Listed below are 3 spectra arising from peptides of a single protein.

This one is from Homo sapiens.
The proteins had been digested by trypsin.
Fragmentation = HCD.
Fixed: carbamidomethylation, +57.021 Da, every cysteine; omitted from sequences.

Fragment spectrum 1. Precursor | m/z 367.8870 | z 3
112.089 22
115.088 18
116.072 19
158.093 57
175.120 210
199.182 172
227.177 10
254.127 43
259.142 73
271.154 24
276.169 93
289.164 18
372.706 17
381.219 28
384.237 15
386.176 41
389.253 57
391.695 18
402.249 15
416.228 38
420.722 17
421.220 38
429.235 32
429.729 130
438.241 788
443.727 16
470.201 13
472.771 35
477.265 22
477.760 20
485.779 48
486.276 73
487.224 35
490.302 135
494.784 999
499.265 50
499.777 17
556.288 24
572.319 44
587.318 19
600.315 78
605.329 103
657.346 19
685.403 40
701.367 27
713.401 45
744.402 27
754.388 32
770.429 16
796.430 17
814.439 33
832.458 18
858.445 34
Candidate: LLNRDTITR (near certain, 99%)
Fragment annotation:
m/z 112.089: immonium R-NH3
m/z 158.093: y1-NH3
m/z 175.120: y1
m/z 199.182: a2
m/z 227.177: b2
m/z 259.142: y2-NH3
m/z 271.154: int(NR)
m/z 276.169: y2
m/z 372.706: y6-NH3(2+)
m/z 381.219: y6(2+)
m/z 384.237: int(LNR)
m/z 389.253: y3
m/z 429.235: y7-H2O(2+)
m/z 429.729: y7-NH3(2+)
m/z 438.241: y7(2+)
m/z 485.779: y8-H2O(2+)
m/z 490.302: y4
m/z 494.784: y8(2+)
m/z 499.265: int(LNRD)
m/z 587.318: y5-H2O
m/z 605.329: y5
m/z 685.403: a6
m/z 713.401: b6
m/z 744.402: y6-NH3
m/z 858.445: y7-NH3

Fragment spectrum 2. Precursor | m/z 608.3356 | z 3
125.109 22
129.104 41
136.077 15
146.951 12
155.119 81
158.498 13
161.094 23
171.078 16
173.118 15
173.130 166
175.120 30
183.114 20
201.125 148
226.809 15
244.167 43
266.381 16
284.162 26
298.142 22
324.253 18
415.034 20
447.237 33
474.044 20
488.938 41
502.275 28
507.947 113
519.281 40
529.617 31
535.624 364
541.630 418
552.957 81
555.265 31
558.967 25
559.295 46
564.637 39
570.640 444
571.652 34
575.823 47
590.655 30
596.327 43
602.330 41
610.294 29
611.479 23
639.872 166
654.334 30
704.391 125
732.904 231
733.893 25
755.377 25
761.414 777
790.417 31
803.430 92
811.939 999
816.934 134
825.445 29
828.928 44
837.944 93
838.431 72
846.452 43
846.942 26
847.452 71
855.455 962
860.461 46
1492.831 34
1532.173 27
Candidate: LSTGGEKLRGTLYNTGR (near certain, 99%)
Fragment annotation:
m/z 136.077: immonium Y
m/z 173.130: a2
m/z 175.120: y1
m/z 183.114: b2-H2O
m/z 201.125: b2
m/z 284.162: b3-H2O
m/z 447.237: y4
m/z 507.947: y14(3+)
m/z 519.281: y9(2+)
m/z 541.630: y15(3+)
m/z 570.640: y16(3+)
m/z 575.823: y10(2+)
m/z 602.330: precursor-H2O(3+)
m/z 610.294: y5
m/z 639.872: y11(2+)
m/z 704.391: y12(2+)
m/z 732.904: y13(2+)
m/z 761.414: y14(2+)
m/z 803.430: y15-NH3(2+)
m/z 811.939: y15(2+)
m/z 846.452: y16-H2O(2+)
m/z 846.942: y16-NH3(2+)
m/z 855.455: y16(2+)

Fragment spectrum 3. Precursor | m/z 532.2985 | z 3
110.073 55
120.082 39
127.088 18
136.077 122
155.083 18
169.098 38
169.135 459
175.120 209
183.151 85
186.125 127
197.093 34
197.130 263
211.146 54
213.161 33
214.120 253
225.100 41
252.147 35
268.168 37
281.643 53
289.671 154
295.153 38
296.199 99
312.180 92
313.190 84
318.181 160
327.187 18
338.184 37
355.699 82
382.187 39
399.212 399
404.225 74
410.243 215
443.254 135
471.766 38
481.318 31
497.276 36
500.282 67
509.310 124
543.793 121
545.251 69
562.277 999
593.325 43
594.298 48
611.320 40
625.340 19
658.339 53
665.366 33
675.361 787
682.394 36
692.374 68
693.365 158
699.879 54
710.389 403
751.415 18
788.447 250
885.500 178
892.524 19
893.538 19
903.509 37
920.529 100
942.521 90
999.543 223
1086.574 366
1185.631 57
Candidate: PVVNVSGGPLLYSHR (near certain, 99%)
Fragment annotation:
m/z 110.073: immonium H
m/z 127.088: int(GP-CO)
m/z 136.077: immonium Y
m/z 155.083: int(GP)
m/z 169.135: a2
m/z 175.120: y1
m/z 183.151: int(PL-CO)
m/z 186.125: int(VN-CO)
m/z 197.130: b2
m/z 211.146: int(PL)
m/z 214.120: int(VN)
m/z 225.100: int(SH)
m/z 268.168: int(GPL)
m/z 281.643: y4(2+)
m/z 295.153: y2-NH3
m/z 296.199: b3
m/z 312.180: y2
m/z 313.190: int(VVN)
m/z 338.184: y5(2+)
m/z 382.187: y3-NH3
m/z 399.212: y3
m/z 410.243: b4
m/z 443.254: y7(2+)
m/z 471.766: y8(2+)
m/z 481.318: a5
m/z 500.282: y9(2+)
m/z 509.310: b5
m/z 543.793: y10(2+)
m/z 545.251: y4-NH3
m/z 562.277: y4
m/z 593.325: y11(2+)
m/z 658.339: y5-NH3
m/z 675.361: y5
m/z 682.394: a8
m/z 692.374: b8-H2O
m/z 693.365: b8-NH3
m/z 699.879: y13(2+)
m/z 710.389: b8
m/z 788.447: y6
m/z 885.500: y7
m/z 903.509: b10-NH3
m/z 920.529: b10
m/z 942.521: y8
m/z 999.543: y9
m/z 1086.574: y10

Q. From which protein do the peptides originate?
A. Carbonic anhydrase-related protein 11 (CA11, O75493).

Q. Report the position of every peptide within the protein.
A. LSTGGEKLRGTLYNTGR (89-105), PVVNVSGGPLLYSHR (115-129), LLNRDTITR (201-209).

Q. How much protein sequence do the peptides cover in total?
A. The protein has 328 residues and they cover 41 of them (12%).